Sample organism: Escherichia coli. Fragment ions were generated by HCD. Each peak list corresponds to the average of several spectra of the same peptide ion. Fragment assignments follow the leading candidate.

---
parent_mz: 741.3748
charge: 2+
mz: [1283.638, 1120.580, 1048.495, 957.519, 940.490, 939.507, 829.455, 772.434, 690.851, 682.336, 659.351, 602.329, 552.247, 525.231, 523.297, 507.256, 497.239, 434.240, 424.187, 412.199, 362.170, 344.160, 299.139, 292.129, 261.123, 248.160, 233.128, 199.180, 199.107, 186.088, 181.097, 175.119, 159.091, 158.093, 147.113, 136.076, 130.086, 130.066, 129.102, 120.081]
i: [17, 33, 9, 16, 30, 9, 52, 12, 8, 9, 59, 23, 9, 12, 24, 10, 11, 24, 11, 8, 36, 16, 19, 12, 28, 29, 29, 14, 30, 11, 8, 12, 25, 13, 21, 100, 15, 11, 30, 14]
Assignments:
147.113 → y1
248.160 → y2
434.240 → y3
602.329 → y5
659.351 → y6
772.434 → y7
829.455 → y8
957.519 → y9
1120.580 → y10
1283.638 → y11
690.851 → y12(2+)
199.107 → b2
362.170 → b3
525.231 → b4
129.102 → y1-H2O
130.086 → y1-NH3
939.507 → y9-H2O
940.490 → y9-NH3
682.336 → y12-NH3(2+)
181.097 → b2-H2O
344.160 → b3-H2O
497.239 → a4
158.093 → internal QG-CO
186.088 → internal QG
233.128 → internal PY-CO
261.123 → internal PY
292.129 → internal YQ
412.199 → internal GPAW
424.187 → internal PYY
552.247 → internal PYYQ
136.076 → immonium Y
159.091 → immonium W
Matches:
* TPYYQGIGPAWTK (confidence 0.99)
Backbone bonds with an ion: 11 of 12 | Protein: Aerobic glycerol-3-phosphate dehydrogenase (glpD, P13035) | Position in protein: 370-382 | Organism: Escherichia coli | Residues whose order the peaks leave open: P9-A10